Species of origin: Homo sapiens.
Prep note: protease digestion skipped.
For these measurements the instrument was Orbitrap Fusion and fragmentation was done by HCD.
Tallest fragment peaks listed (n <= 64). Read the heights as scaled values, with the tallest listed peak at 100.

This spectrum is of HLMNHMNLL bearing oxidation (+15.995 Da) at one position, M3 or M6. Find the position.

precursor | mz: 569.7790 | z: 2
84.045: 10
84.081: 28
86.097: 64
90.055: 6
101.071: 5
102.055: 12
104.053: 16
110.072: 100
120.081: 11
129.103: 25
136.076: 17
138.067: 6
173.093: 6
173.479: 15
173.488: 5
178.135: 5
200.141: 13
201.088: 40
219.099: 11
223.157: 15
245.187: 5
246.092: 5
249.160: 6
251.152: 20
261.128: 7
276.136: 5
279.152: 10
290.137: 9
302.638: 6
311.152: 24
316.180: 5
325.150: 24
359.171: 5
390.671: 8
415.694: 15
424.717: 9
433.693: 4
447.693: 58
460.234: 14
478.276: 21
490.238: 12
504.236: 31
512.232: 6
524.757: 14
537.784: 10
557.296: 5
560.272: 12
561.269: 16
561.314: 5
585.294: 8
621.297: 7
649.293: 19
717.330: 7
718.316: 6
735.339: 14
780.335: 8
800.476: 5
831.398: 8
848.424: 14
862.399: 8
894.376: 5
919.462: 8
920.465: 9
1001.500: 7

The location is M3: HLM(+15.99)NHMNLL. The ions b5^2 at 325.150, b4 at 512.232 and b5 at 649.293 fit M3 and not M6.

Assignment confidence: high, 99%
Ions assigned: 245.187 y2 +LL; 1001.500 y8; 251.152 b2 +HL; 512.232 b4 +M(+15.99)N; 649.293 b5 +H; 325.150 b5^2; 780.335 b6 +M; 390.671 b6^2; 894.376 b7 +N; 447.693 b7^2; 504.236 b8^2 +L; 585.294 b5-CH4SO; 223.157 a2; 621.297 a5; 537.784 prec-CH4SO^2; 561.269 prec-NH3^2; 246.092 internal-MN; 261.128 internal-LM(+15.99); 86.097 L/I immonium; 104.053 M immonium; 110.072 H immonium